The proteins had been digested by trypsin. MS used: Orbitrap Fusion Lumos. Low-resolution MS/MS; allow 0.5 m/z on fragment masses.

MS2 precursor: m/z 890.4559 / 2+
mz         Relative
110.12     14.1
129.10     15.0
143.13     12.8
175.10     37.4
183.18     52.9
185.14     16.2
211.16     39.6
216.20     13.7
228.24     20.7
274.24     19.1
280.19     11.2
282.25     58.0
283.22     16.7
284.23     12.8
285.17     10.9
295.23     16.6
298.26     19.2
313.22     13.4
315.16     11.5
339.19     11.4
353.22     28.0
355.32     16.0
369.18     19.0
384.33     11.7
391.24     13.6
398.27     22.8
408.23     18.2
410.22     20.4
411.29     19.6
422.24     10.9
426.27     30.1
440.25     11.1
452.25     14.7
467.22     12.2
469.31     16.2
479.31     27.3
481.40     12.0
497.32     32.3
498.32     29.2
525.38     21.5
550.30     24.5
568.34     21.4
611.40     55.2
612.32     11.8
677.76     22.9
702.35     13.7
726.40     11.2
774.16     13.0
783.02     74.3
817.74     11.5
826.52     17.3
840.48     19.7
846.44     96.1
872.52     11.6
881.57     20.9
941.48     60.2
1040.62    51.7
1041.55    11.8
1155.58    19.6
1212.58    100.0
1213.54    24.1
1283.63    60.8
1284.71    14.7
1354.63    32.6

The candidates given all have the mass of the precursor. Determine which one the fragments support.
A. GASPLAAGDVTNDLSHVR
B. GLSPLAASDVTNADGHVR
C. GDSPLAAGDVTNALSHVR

Option A. How many b and y ions match? 22 for A, 4 for B and 6 for C.

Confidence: secure, 99%
Peak identities: 110.12 immonium H, 129.10 b2, 175.10 y1, 216.20 b3, 274.24 y2, 295.23 b4-H2O, 313.22 b4, 398.27 a5, 408.23 b5-H2O, 411.29 y3, 426.27 b5, 469.31 a6, 479.31 b6-H2O, 497.32 b6, 498.32 y4, 550.30 b7-H2O, 568.34 b7, 611.40 y5, 612.32 y5 13C, 726.40 y6, 783.02 y15^2, 826.52 y16^2, 840.48 y7, 881.57 parent-H2O^2, 941.48 y8, 1040.62 y9, 1041.55 y9 13C, 1155.58 y10, 1212.58 y11, 1213.54 y11 13C, 1283.63 y12, 1284.71 y12 13C, 1354.63 y13